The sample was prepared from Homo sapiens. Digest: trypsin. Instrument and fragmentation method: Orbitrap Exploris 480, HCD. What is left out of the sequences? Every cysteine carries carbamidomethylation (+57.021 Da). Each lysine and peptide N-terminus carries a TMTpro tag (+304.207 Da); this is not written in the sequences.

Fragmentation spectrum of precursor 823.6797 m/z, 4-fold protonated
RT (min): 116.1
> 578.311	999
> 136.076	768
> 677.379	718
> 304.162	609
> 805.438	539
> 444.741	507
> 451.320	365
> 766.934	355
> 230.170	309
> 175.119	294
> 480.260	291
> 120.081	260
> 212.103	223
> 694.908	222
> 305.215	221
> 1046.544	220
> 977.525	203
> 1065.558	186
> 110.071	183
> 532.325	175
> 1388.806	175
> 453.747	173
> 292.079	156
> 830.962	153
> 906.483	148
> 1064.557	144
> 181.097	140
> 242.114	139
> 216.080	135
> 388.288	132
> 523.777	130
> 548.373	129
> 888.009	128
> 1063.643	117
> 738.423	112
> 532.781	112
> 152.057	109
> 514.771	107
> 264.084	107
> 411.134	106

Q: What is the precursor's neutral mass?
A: 3290.690 Da, i.e. (m/z − 1.00728) × 4.

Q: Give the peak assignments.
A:
- immonium Y, 136.076
- y1, 175.119
- GSP internal, 242.114
- CM-CO internal, 264.084
- CM internal, 292.079
- y2, 304.162
- intact tag, 305.215
- SYC internal, 411.134
- y6^2, 532.325
- b3, 578.311
- b4, 677.379
- y9^2, 694.908
- y10^2, 738.423
- y11^2, 766.934
- b5, 805.438
- y12^2, 830.962
- b6, 906.483
- b7, 977.525
- b8-H2O, 1046.544
- y6, 1063.643
- b8, 1064.557
- b8 iso1, 1065.558
- y9, 1388.806

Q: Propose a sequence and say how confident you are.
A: TGDVQTASYCMLQGSPLDVLKDER (high, 99%)

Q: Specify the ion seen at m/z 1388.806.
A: m/z 1388.806 is due to y9, that is, the last 9 residues (PLDVLKDER), charge 1+.

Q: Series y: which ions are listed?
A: y1, y2, y6, y9, y10, y11 and y12.